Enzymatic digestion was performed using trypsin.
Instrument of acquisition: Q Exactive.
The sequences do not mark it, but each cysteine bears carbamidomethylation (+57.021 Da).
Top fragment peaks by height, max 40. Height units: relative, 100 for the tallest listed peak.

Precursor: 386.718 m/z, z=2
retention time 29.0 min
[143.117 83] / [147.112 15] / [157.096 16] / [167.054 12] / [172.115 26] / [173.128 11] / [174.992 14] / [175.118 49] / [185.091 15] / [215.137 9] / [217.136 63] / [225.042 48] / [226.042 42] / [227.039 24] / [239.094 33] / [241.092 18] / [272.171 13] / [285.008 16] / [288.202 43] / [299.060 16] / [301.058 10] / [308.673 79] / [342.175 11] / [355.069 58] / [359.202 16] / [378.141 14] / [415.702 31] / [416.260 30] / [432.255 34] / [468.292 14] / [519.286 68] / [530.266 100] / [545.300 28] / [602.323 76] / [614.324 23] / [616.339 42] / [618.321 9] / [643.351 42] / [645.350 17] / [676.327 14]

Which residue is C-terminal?
R, arginine.

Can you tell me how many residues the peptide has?
8 residues long.

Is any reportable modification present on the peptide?
Negative.

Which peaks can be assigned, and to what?
b(2) = 157.096; y(1) = 175.118; y(6)^2 = 308.673; y(4) = 432.255; y(5) = 519.286; y(6) = 616.339

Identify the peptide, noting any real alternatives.
GVPSAVSR
Conf.: confident, 99%
Alternative assignments: none found